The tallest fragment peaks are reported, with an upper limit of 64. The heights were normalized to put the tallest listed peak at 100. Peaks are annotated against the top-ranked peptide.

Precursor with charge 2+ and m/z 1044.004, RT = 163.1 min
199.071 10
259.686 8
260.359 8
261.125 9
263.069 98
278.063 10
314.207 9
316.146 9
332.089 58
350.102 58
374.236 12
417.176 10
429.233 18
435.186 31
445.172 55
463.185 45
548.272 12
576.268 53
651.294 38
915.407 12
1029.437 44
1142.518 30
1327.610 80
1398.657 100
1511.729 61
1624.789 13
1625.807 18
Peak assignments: 199.071 = b2-CH4SO; 263.069 = b2; 278.063 = internal-C(+45.99)Q; 314.207 = internal-SLL; 332.089 = b3-H2O; 350.102 = b3; 374.236 = y3; 429.233 = internal-DSLL; 435.186 = a4; 445.172 = b4-H2O; 463.185 = b4; 548.272 = a5; 576.268 = b5; 651.294 = y5; 915.407 = y7; 1029.437 = y8; 1142.518 = y9; 1327.610 = y11; 1398.657 = y12; 1511.729 = y13
Proposed peptides:
* M(+15.99)DSLLIAGQINTYC(+45.99)QNIK 99%
Formula: C88H147N23O29S3; Intensity explained: 92%; Backbone bonds with an ion: 11 of 17; Protein match: Eukaryotic translation initiation factor 3 subunit H (EIF3H, O15372); Position in protein: 314-331; Taxon: Homo sapiens; Measured neutral mass: 2085.993 Da

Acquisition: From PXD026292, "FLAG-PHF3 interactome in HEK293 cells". Sample species: Homo sapiens. Conditions of this sample: strain: HEK293T; material: cells (anti-FLAG immunoprecipitate); treatment: empty vector control; time: 48 h after transfection; extract: glycine eluate, trypsin digest. The digesting enzyme was trypsin. MS/MS on Q Exactive, fragmentation by HCD.